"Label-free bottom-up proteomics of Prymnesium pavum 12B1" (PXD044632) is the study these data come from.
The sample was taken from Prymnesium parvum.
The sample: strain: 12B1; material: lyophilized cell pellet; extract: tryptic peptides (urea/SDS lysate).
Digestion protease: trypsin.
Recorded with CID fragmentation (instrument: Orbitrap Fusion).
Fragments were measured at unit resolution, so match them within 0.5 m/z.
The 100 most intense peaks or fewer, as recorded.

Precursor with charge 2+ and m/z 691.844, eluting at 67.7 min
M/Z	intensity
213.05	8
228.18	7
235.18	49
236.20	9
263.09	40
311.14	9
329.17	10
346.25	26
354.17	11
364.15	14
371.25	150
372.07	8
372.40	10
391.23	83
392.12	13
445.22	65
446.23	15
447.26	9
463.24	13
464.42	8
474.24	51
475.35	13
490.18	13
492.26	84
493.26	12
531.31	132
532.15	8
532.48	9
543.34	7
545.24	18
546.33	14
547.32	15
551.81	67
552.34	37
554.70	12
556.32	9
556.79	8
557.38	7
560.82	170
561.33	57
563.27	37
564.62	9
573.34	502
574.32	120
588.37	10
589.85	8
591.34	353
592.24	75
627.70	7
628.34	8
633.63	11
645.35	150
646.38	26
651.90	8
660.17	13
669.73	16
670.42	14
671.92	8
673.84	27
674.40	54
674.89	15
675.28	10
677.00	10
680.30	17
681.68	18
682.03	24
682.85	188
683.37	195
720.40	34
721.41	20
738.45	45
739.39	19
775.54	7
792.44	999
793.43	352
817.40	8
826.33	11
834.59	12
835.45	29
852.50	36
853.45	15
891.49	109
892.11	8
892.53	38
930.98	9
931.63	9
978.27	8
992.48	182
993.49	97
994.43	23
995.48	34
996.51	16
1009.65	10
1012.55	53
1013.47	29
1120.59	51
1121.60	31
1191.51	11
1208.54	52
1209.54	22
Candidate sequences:
- YVQTVFNC(+57.02)PVR	99%
Elemental formula: C62H95N17O17S
Theoretical neutral mass: 1381.6813 Da
Matched intensity: 79%
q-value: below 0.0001
From protein: AMP-dependent synthetase/ligase domain-containing protein (AB1Y20_002949, A0AB34JAL9)
Protein positions: 414-424
Protein's organism: Prymnesium parvum
Neutral mass: 1381.673 Da
Order taken from the database: Y1-V2, P9-V10
Peak assignments: y3 = 371.25, y4 = 531.31, y5 = 645.35, y6 = 792.44, y7 = 891.49, y8 = 992.48, y9 = 1120.59, y9++ = 560.82, b2 = 263.09, b3 = 391.23, b4 = 492.26, b5 = 591.34, b6 = 738.45, b7 = 852.50, b8 = 1012.55, b10 = 1208.54, y9-H2O++ = 551.81, b4-H2O = 474.24, b5-H2O = 573.34, b6-H2O = 720.40, b7-NH3 = 835.45, b8-NH3 = 995.48, a2 = 235.18, a5 = 563.27, precursor-H2O++ = 682.85, y3 isotope = 372.07, b3 isotope = 392.12, b4-H2O isotope = 475.35, b4 isotope = 493.26, y4 isotope = 532.15, b5 isotope = 592.24, y5 isotope = 646.38, b6 isotope = 739.39, y6 isotope = 793.43, b7 isotope = 853.45, y8 isotope = 993.49, b8-NH3 isotope = 996.51, b8 isotope = 1013.47, y9 isotope = 1121.60, b10 isotope = 1209.54